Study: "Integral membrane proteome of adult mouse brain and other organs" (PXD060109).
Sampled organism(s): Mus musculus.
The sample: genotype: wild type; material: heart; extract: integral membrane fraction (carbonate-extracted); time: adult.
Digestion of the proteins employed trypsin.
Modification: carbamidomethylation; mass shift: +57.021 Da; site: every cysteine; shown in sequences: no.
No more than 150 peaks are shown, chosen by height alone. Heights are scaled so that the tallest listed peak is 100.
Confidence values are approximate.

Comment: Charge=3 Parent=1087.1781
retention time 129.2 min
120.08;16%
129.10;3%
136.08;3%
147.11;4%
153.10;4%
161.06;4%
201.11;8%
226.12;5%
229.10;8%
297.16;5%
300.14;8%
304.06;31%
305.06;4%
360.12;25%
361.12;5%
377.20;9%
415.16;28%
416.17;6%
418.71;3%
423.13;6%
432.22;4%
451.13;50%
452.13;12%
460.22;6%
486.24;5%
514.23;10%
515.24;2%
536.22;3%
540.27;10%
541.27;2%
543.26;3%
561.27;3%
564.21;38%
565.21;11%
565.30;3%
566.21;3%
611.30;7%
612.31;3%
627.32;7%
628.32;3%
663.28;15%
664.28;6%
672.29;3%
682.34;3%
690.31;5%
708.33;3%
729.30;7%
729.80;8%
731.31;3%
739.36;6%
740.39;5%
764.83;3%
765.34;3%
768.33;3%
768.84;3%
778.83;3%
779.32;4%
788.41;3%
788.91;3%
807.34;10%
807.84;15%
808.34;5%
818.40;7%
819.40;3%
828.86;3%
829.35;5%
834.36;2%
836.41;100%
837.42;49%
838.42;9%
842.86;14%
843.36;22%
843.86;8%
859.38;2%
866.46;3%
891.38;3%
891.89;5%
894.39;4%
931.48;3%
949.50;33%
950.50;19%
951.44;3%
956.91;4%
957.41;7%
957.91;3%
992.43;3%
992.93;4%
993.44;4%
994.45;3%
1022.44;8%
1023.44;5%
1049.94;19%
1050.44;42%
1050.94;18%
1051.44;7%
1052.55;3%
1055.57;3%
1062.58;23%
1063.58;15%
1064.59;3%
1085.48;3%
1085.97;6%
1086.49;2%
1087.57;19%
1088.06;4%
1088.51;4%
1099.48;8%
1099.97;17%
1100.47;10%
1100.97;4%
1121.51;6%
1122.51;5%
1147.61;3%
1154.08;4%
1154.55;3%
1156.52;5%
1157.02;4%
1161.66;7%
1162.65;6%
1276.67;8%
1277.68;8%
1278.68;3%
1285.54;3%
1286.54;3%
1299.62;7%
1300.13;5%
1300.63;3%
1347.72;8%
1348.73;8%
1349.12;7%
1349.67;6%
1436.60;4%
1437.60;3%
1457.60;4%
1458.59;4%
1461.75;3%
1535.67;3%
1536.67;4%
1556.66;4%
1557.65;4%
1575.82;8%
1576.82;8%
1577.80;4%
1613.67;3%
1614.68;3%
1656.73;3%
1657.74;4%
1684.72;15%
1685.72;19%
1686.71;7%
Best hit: [+27.9949]-DCFIVYQGHHGDVGAPMADVILPGAAYTEK
Confidence in the match: 85%
Lower-ranked matches: none
Modified residues: formylation on the N-terminus | Chemical formula: C145H215N37O45S2 | Precursor mass error: +0.3 ppm | Matched intensity: 79% | Residues whose order the peaks leave open: D1-C2, Y6-H10, G11-D12, T28-E29
Peaks accounted for: 120.08 = immonium F | 129.10 = y1-H2O | 136.08 = immonium Y | 147.11 = y1 | 201.11 = int. PM-CO | 226.12 = int. GAP | 229.10 = int. PM | 297.16 = int. PGAA | 300.14 = int. APM | 304.06 = b2 | 305.06 = b2 13C | 377.20 = y3 | 415.16 = int. PMAD | 416.17 = int. PMAD 13C | 418.71 = y8^2+ | 423.13 = a3 | 451.13 = b3 | 452.13 = b3 13C | 460.22 = int. PGAAY | 514.23 = int. PMADV | 515.24 = int. PMADV 13C | 536.22 = a4 | 540.27 = y4 | 541.27 = y4 13C | 561.27 = int. PGAAYT | 564.21 = b4 | 565.21 = b4 13C | 611.30 = y5 | 612.31 = y5 13C | 627.32 = int. PMADVI | 628.32 = int. PMADVI 13C | 663.28 = b5 | 664.28 = b5 13C | 682.34 = y6 | 729.30 = b12^2+ | 729.80 = b12^2+ 13C | 739.36 = y7 | 778.83 = b13^2+ | 779.32 = b13^2+ 13C | 788.41 = y15^2+ | 788.91 = y15^2+ 13C | 807.34 = b14^2+ | 807.84 = b14^2+ 13C | 808.34 = b14^2+ 13C2 | 818.40 = y8-H2O | 819.40 = y8-H2O 13C | 834.36 = b15-NH3^2+ | 836.41 = y8 | 837.42 = y8 13C | 838.42 = y8 13C2 | 842.86 = b15^2+ | 843.36 = b15^2+ 13C | 843.86 = b15^2+ 13C2 | 891.38 = b16^2+ | 931.48 = y9-H2O | 949.50 = y9 | 950.50 = y9 13C | 956.91 = b17^2+ | 957.41 = b17^2+ 13C | 957.91 = b17^2+ 13C2 | 992.43 = b18^2+ | 992.93 = b18^2+ 13C | 1049.94 = b19^2+ | 1050.44 = b19^2+ 13C | 1050.94 = b19^2+ 13C2 | 1051.44 = b19^2+ 13C3 | 1062.58 = y10 | 1063.58 = y10 13C | 1064.59 = y10 13C2 | 1099.48 = b20^2+ | 1099.97 = b20^2+ 13C | 1100.47 = b20^2+ 13C2 | 1100.97 = b20^2+ 13C3 | 1161.66 = y11 | 1276.67 = y12 | 1277.68 = y12 13C | 1278.68 = y12 13C2 | 1285.54 = b10 | 1286.54 = b10 13C | 1347.72 = y13 | 1348.73 = y13 13C | 1457.60 = b12 | 1458.59 = b12 13C | 1556.66 = b13 | 1557.65 = b13 13C | 1575.82 = y15 | 1576.82 = y15 13C | 1613.67 = b14 | 1614.68 = b14 13C | 1656.73 = a15 | 1657.74 = a15 13C | 1684.72 = b15 | 1685.72 = b15 13C | 1686.71 = b15 13C2